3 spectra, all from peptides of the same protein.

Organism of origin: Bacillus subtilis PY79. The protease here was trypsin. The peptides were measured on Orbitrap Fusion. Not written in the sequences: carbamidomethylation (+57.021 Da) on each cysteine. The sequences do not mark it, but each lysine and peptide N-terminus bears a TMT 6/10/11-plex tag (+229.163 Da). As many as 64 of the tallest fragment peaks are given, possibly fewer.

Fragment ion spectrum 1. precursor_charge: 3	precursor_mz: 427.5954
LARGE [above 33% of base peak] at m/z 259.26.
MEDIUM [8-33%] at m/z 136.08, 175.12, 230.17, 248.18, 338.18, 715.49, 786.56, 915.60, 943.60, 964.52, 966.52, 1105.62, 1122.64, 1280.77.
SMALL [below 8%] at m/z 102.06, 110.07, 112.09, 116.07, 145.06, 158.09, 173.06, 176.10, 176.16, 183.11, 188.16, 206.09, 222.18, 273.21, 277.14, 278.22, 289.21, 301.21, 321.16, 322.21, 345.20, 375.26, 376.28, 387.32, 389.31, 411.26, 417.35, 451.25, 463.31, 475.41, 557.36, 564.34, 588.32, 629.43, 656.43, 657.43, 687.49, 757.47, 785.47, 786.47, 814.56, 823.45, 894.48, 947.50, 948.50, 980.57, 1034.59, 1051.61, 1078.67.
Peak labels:
  175.12 y1
  338.18 y2
  980.57 y6
  301.21 b1
  715.49 b3
  814.56 b4
  943.60 b5
  158.09 y1-NH3
  321.16 y2-NH3
  273.21 a1
  687.49 a3
  786.56 a4
  915.60 a5
  1280.77 p
  102.06 imm. E
  112.09 imm. R-NH3
  136.08 imm. Y
  230.17 intact tag
Interpretation: AGKVEYR
ID confidence: high

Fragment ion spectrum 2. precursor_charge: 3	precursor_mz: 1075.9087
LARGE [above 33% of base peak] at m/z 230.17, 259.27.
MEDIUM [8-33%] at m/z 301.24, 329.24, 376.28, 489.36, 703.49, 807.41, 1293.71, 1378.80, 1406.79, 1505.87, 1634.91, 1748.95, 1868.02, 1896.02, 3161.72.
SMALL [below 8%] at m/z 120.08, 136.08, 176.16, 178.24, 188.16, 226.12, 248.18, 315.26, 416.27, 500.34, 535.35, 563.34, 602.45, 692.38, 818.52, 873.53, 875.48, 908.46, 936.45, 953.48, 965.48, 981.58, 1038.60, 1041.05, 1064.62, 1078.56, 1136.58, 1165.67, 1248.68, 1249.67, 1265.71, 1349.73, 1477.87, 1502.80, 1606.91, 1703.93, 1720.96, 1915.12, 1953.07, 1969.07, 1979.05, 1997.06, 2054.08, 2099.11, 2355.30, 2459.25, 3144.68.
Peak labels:
  376.28 y1
  489.36 y2
  602.45 y3
  703.49 y4
  818.52 y5
  981.58 y6
  329.24 b1
  416.27 b2
  563.34 b3
  692.38 b4
  807.41 b5
  936.45 b6
  1293.71 b7
  1406.79 b8
  1505.87 b9
  1634.91 b10
  1748.95 b11
  1896.02 b12
  1997.06 b13
  1064.62 y7-CH4SO
  1165.67 y8-CH4SO
  1979.05 b13-H2O
  1041.05 b14-NH3++
  2459.25 b17-CH4SO
  301.24 a1
  535.35 a3
  908.46 a6
  1265.71 a7
  1378.80 a8
  1477.87 a9
  1606.91 a10
  1720.96 a11
  1868.02 a12
  1969.07 a13
  120.08 imm. F
  136.08 imm. Y
  230.17 intact tag
Interpretation: VSFEDEKLVENFTTM[+15.9949]YDTILK
ID confidence: high

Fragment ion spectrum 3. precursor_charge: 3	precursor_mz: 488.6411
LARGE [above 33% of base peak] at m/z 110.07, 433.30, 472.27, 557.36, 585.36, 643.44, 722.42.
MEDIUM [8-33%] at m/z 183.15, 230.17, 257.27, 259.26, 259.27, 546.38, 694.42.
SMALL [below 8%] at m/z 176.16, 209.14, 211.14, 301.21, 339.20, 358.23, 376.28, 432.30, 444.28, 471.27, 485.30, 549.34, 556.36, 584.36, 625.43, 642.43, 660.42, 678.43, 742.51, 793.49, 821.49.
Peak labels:
  376.28 y1
  433.30 y2
  546.38 y3
  643.44 y4
  742.51 y5
  301.21 b1
  358.23 b2
  472.27 b3
  585.36 b4
  722.42 b5
  821.49 b6
  625.43 y4-H2O
  444.28 a3
  557.36 a4
  694.42 a5
  793.49 a6
  183.15 internal-PI-CO
  211.14 internal-PI
  110.07 imm. H
  230.17 intact tag
Interpretation: AGNIHVPIGK
ID confidence: high

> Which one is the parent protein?
Large ribosomal subunit protein uL1 (rplA, Q06797).

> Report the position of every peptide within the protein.
AGKVEYR (158-164), AGNIHVPIGK (168-177), VSFEDEKLVENFTTMYDTILK (178-198).

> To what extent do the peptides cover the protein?
The protein has 232 residues and they cover 38 of them (16%).